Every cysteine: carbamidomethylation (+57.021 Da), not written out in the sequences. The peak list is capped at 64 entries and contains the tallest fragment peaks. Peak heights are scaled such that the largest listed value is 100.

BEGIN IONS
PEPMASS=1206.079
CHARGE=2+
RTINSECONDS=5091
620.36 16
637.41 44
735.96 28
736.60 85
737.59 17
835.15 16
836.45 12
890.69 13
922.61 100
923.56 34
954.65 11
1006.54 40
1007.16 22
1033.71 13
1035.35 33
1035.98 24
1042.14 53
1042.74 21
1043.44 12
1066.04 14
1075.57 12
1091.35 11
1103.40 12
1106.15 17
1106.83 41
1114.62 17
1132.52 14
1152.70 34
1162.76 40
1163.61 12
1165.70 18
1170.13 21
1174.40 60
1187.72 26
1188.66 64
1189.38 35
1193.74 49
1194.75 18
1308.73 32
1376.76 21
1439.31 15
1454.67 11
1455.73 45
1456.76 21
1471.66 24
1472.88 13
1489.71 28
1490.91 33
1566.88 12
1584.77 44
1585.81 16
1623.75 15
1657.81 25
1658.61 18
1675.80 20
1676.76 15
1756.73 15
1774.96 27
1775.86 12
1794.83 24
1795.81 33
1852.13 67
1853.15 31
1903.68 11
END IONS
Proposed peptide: AQEACGPLEM(+15.99)DSALSVVQNLEK(+6.02)
Assignment confidence: 99%
Modifications: oxidation on M10 and a heavy SILAC label on K22
Share of listed intensity explained: 59%
From protein: Talin-1 (Tln1, P26039)
Protein's organism: Mus musculus
Order not fixed by the main ion series: A1-E3, P7-L8, S12-A13, S15-V16, Q18-K22
Ions assigned: 620.36 y5-NH3, 637.41 y5, 736.60 y6, 737.59 y6 iso1, 922.61 y8, 923.56 y8 iso1, 1006.54 y18²⁺, 1042.14 y19²⁺, 1075.57 a10, 1103.40 b10, 1106.83 y10 or y20²⁺, 1193.74 y11, 1194.75 y11 iso1, 1308.73 y12, 1376.76 b13, 1455.73 y13, 1456.76 y13 iso1, 1471.66 b14-H2O, 1489.71 b14, 1490.91 b14 iso1, 1566.88 y14-H2O, 1584.77 y14, 1585.81 y14 iso1, 1657.81 b16-H2O, 1675.80 b16, 1676.76 b16 iso1, 1756.73 b17-H2O, 1774.96 b17, 1775.86 b17 iso1, 1794.83 y16, 1852.13 y17, 1853.15 y17 iso1

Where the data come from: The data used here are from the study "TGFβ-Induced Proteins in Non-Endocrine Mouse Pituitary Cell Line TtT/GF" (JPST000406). Species: Mus musculus. Experimental condition: strain: TtT/GF; material: cultured cells; silac mix: vehicle (light) and TGFβ (heavy); fraction: fraction 2. Digested with trypsin. The peptides were measured on LTQ Orbitrap. MS2 resolution: low (0.5 m/z tolerance).